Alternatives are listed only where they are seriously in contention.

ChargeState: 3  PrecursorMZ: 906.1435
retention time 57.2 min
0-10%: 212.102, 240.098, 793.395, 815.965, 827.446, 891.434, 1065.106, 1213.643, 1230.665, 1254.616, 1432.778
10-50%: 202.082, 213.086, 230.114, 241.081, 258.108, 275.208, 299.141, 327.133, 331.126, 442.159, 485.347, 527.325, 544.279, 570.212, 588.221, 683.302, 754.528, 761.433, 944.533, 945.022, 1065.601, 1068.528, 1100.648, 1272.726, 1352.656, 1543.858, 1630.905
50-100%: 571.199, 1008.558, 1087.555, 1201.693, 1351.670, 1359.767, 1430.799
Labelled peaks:
202.082: internal-SN
230.114: a2
240.098: b2-H2O
241.081: b2-NH3
258.108: b2
275.208: y2
327.133: b3-H2O
331.126: internal-ESN
442.159: b4-NH3
485.347: y4
570.212: b5-H2O
571.199: b5-NH3
588.221: b5
683.302: b6-H2O
754.528: y6
815.965: y16^2
944.533: y19^2
1008.558: y21^2
1065.106: y22^2
1100.648: y10
1201.693: y11
1272.726: y12
1359.767: y13
1430.799: y14
1543.858: y15
1630.905: y16
Sequence: QESNEIGAGSLSLASATGSSDRLPLKK (confidence 0.99)
Theoretical neutral mass: 2715.4039 Da
Mass error: +1.8 ppm
Share of listed intensity explained: 68%
Cleavages seen: 14 of 26
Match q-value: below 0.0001
Precursor neutral mass: 2715.409 Da

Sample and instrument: The sample is from Arabidopsis thaliana. Conditions of this sample: strain: Col-0; material: roots; treatment: naphthyl acetic acid; dose: 5 µM; time: 3 days after treatment (17 days growth); medium: 0.3x Murashige and Skoog, 1% sucrose, liquid; extract: anti-GFP co-immunoprecipitation of crosslinked microsomes. Protease for the digest: trypsin. Instrument of acquisition: Q Exactive.